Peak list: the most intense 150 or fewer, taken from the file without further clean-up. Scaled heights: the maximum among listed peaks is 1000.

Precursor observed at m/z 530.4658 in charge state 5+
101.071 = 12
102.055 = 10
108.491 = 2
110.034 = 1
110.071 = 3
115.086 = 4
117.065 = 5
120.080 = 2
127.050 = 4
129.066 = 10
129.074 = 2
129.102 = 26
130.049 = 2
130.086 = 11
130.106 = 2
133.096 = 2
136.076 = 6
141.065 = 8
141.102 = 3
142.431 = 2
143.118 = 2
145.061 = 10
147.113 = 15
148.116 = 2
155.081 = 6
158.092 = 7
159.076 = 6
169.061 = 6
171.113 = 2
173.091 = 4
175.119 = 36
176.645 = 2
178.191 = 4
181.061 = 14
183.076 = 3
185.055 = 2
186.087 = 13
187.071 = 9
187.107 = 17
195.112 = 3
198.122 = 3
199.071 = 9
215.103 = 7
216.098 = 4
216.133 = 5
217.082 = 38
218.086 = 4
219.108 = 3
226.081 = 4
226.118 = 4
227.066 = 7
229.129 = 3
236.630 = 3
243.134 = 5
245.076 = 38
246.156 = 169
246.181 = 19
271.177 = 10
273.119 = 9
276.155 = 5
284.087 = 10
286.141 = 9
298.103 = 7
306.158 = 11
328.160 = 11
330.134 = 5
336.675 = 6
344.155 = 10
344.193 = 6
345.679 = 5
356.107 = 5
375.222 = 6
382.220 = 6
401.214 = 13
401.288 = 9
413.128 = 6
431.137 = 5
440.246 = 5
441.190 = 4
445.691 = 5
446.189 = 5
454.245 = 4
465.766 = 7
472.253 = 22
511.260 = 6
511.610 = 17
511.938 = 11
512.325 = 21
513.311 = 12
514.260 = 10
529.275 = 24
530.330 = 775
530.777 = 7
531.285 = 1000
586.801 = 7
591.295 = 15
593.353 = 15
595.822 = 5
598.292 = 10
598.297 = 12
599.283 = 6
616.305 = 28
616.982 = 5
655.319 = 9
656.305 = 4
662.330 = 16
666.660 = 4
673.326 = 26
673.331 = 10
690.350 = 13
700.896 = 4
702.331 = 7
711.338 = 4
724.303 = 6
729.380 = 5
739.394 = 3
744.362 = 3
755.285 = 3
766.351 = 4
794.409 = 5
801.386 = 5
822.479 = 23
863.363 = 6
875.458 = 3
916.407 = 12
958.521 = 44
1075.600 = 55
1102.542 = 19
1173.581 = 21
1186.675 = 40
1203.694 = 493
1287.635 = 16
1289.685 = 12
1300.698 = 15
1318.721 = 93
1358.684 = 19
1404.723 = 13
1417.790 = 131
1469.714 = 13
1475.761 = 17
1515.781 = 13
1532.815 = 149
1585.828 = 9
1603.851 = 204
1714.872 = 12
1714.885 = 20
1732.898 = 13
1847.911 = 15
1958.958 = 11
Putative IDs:
#1 KSQGAGSGQDEADVDPQRPPRPEVK 0.99
Calculated monoisotopic mass: 2647.2950 Da
Error: -0.9 ppm
Intensity explained: 39%
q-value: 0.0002
Explained peaks: 147.113 [y1], 246.181 [y2], 375.222 [y3], 822.479 [y7], 1203.694 [y10], 1318.721 [y11], 440.246 [y11^3+], 1417.790 [y12], 1532.815 [y13], 511.610 [y13^3+], 1603.851 [y14], 1732.898 [y15], 1847.911 [y16], 216.133 [b2], 344.193 [b3], 401.214 [b4], 472.253 [b5], 236.630 [b5^2+], 616.305 [b7], 673.326 [b8], 801.386 [b9], 916.407 [b10], 129.102 [y1-H2O], 130.086 [y1-NH3], 1186.675 [y10-NH3], 1515.781 [y13-NH3], 1714.885 [y15-H2O], 1958.958 [y17-NH3], 198.122 [b2-H2O], 454.245 [b5-H2O], 511.260 [b6-H2O], 598.292 [b7-H2O], 599.283 [b7-NH3], 655.319 [b8-H2O], 656.305 [b8-NH3], 328.160 [b8-H2O^2+], 117.065 [int GS-CO], 127.050 [int GS-H2O], 129.066 [int GA], 145.061 [int GS], 158.092 [int QG-CO], 159.076 [int AD-CO], 186.087 [int QG], 187.071 [int AD], 187.107 [int DV-CO], 195.112 [int PP], 215.103 [int DV], 216.098 [int SQ], 217.082 [int DE-CO], 226.118 [int PQ], 227.066 [int DE-H2O], 245.076 [int DE], 273.119 [int SQG], 286.141 [int ADV], 344.155 [int SQGA], 382.220 [int PQR], 431.137 [int DEAD], 101.071 [imm Q], 102.055 [imm E], 130.106 [y1-H2O M+1], 148.116 [y1 M+1], 218.086 [int DE-CO M+1]

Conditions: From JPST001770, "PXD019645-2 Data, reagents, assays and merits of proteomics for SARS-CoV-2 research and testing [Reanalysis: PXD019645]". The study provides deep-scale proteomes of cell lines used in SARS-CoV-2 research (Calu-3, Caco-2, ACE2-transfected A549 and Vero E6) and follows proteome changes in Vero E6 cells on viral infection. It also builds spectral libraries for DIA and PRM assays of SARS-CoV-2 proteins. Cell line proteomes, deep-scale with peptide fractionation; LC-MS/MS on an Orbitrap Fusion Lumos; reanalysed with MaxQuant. Peptides were produced with trypsin as the protease. The measurements were made on Orbitrap Fusion Lumos.